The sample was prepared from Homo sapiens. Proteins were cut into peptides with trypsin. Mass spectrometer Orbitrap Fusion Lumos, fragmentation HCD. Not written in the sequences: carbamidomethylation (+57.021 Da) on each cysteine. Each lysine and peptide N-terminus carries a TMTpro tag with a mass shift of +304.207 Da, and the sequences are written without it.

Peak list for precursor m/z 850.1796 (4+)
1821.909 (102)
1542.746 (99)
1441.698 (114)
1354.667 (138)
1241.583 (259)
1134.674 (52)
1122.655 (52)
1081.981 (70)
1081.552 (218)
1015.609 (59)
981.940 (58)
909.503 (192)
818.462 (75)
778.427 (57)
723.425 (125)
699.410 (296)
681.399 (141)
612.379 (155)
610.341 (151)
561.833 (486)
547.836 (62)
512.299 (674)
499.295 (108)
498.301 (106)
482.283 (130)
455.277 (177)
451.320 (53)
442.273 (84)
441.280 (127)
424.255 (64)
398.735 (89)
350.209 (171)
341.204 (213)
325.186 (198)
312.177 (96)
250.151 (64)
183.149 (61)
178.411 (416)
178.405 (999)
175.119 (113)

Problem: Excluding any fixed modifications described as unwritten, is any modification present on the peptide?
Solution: Yes, oxidation on M15.

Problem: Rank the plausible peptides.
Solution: HGLSPLNVIAEDGTM[Oxidation]TSLCGDWLQGLHR
Conf.: very strong, 99%

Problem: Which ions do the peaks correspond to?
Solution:
b7++ 512.299
b8++ 561.833
b4 699.410
y10 1241.583
y9 1081.552
b4-H2O++ 341.204
PLN internal 325.186
y7 909.503
b6++ 455.277
b4++ 350.209
b3 612.379
y5 610.341
b4-H2O 681.399
y11 1354.667
y4 482.283
y6 723.425
y12 1441.698
y1 175.119
b2 499.295
y13 1542.746
y2 312.177
b5++ 398.735
b1 442.273
y19++ 1081.981
PLNV internal 424.255
b2++ 250.151
y17++ 981.940
b8 1122.655

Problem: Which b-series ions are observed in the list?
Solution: b1, b2, b3, b4, b5, b6, b7 and b8.